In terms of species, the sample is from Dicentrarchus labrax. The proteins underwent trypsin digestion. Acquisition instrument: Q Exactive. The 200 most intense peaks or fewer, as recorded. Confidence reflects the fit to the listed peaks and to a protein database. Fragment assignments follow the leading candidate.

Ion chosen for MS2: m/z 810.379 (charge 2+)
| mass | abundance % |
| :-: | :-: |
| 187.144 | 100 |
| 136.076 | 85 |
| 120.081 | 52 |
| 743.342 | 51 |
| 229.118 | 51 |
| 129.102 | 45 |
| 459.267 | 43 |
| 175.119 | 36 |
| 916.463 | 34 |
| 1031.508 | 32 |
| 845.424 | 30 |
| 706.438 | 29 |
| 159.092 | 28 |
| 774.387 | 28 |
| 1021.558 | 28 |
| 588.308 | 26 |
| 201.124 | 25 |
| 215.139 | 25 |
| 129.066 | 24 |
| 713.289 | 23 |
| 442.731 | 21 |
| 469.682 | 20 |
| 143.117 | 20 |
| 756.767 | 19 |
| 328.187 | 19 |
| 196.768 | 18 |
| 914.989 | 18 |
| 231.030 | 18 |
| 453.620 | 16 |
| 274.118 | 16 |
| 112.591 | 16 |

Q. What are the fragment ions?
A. 175.119 = y1, 459.267 = y4, 588.308 = y5, 774.387 = y6, 845.424 = y7, 916.463 = y8, 215.139 = b2, 187.144 = a2, 159.092 = imm W

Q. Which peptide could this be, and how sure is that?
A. TIDEMNAAWEGLNR (99%)